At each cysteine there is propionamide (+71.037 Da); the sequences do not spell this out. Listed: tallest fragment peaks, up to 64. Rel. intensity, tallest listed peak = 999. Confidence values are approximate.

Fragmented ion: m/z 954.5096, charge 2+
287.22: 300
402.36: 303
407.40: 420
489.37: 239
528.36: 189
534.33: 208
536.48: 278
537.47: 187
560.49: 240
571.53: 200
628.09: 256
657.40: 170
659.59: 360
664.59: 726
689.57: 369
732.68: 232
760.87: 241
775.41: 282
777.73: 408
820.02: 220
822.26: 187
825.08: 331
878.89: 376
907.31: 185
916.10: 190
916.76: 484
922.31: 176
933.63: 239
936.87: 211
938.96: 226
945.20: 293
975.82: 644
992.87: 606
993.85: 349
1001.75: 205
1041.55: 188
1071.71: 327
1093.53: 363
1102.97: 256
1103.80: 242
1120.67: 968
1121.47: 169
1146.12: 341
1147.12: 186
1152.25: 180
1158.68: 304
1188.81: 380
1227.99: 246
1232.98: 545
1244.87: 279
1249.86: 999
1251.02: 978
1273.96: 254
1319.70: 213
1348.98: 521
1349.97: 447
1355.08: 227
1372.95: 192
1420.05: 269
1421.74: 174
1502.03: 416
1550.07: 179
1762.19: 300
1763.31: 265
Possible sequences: {"LFVEAVEQNTLQEFLK": 0.99}
Theoretical neutral mass: 1907.0040 Da
Precursor mass error: +0.3 ppm
Intensity explained: 48%
Cleavages seen: 11 of 15
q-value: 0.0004
Protein: SH3 domain-binding glutamic acid-rich-like protein 3 (SH3BGRL3, Q9H299)
Residues: 76-91
Protein's organism: Homo sapiens
Neutral mass: 1907.005 Da
Peptide ends: one end was not made by the enzyme
Residues the ladder does not order: L1-E4, F14-L15
Assignments: 407.40 y3 +FLK | 536.48 y4 +E | 664.59 y5 +Q | 777.73 y6 +L | 878.89 y7 +T | 992.87 y8 +N | 1120.67 y9 +Q | 1249.86 y10 +E | 1348.98 y11 +V | 1420.05 y12 +A | 560.49 b5 | 659.59 b6 +V | 916.76 b8 +EQ | 1244.87 b11 +NTL | 1372.95 b12 +Q | 1502.03 b13 +E | 1762.19 b15 +FL | 993.85 y8 isotope | 1121.47 y9 isotope | 1251.02 y10 isotope | 1349.97 y11 isotope | 1763.31 b15 isotope

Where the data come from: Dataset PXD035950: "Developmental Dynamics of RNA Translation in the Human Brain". The sample derives from Homo sapiens. Proteolysis was carried out with trypsin. Run on LTQ Orbitrap Velos, fragmented with CID. MS2 resolution: low (0.5 m/z tolerance).